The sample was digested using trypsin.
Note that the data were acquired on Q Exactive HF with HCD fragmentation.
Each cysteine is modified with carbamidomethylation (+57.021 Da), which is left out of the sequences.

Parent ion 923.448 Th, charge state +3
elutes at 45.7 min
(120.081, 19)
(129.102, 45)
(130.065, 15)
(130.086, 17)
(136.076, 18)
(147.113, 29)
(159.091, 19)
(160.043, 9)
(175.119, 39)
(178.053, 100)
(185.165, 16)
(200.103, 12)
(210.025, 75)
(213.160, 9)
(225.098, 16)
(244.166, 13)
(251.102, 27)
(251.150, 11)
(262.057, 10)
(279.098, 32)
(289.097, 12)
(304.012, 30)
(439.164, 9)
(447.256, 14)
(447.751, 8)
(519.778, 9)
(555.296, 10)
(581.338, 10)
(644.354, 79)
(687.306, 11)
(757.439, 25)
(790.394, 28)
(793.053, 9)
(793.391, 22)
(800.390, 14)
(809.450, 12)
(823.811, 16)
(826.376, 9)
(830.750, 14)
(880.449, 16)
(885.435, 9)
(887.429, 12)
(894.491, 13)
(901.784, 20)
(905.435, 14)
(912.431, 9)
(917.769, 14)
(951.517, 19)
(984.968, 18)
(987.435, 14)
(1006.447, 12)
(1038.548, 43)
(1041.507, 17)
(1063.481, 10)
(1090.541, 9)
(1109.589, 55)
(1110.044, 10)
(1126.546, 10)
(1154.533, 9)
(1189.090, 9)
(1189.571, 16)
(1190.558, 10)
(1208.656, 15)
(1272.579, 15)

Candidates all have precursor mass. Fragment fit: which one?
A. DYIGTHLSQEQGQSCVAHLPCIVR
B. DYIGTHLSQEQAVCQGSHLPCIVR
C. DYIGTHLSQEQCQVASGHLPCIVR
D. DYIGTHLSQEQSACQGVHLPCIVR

C: DYIGTHLSQEQCQVASGHLPCIVR.

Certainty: high, 99%
Explained peaks:
136.08 imm Y
175.12 y1
185.17 internal IV-CO
213.16 internal IV
251.10 a2
251.15 internal HL
279.10 b2
289.10 internal QC
447.75 y7(2+)
519.78 y9(2+)
555.30 y10(2+)
644.35 y5
687.31 b6
757.44 y6
793.05 y21(3+)
793.39 y21(3+) M+1
800.39 b7
830.75 y22(3+)
887.43 b8
894.49 y7
917.77 parent-NH3(3+)
951.52 y8
984.97 y17(2+)
1006.45 b18(2+)
1038.55 y9
1041.51 y18(2+)
1109.59 y10
1110.04 y19(2+)
1189.09 y21(2+)
1208.66 y11
1272.58 b11